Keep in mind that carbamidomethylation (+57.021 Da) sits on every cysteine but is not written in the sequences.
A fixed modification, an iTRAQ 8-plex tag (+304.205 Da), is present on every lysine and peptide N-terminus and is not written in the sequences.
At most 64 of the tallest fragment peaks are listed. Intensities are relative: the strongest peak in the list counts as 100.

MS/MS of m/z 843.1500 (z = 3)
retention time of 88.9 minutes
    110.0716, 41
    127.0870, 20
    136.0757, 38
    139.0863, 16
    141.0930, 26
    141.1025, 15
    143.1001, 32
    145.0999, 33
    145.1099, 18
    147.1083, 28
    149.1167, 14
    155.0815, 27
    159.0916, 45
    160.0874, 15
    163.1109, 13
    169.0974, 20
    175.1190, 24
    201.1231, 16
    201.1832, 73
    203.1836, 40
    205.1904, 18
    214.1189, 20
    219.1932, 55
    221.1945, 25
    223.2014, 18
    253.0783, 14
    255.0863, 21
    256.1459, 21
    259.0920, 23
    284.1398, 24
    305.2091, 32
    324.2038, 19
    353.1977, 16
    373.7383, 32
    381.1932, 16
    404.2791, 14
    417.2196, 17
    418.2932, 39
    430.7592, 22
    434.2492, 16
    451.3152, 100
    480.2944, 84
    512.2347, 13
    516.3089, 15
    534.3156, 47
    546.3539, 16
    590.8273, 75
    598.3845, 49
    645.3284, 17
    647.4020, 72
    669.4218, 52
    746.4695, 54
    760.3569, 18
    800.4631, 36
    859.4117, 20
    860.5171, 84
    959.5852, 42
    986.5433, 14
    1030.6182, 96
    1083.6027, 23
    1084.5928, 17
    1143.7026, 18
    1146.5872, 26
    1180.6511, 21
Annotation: 127.0870 -> int. GP-CO; 155.0815 -> int. GP; 159.0916 -> imm(W); 214.1189 -> int. VN; 256.1459 -> int. PW-CO; 284.1398 -> int. PW; 381.1932 -> int. PPW; 451.3152 -> y1; 512.2347 -> int. PPWM; 516.3089 -> b2-H2O; 534.3156 -> b2; 590.8273 -> y7++; 598.3845 -> y2; 647.4020 -> b3; 669.4218 -> y3; 746.4695 -> b4; 800.4631 -> y4; 860.5171 -> b5; 959.5852 -> b6; 986.5433 -> y5; 1030.6182 -> b7; 1083.6027 -> y6; 1143.7026 -> b8; 1180.6511 -> y7
Assignment: TQLVNVAIFGPPWMAFK
Probability: 0.99
Mods: only the fixed ones; Formula: C107[13C]14H187N27[15N]2O27S; Cleavages seen: 14 of 16; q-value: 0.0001; Source protein: Cell surface glycoprotein MUC18 (MCAM, P43121); Location: 420-436; Organism: Homo sapiens; Measured neutral mass: 2526.428 Da

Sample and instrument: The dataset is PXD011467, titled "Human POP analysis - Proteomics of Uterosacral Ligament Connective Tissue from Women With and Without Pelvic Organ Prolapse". Organism: Homo sapiens. Sample conditions: material: uterosacral ligament connective tissue. Enzymatic digestion was performed using trypsin. The experiment used Q Exactive as its mass spectrometer.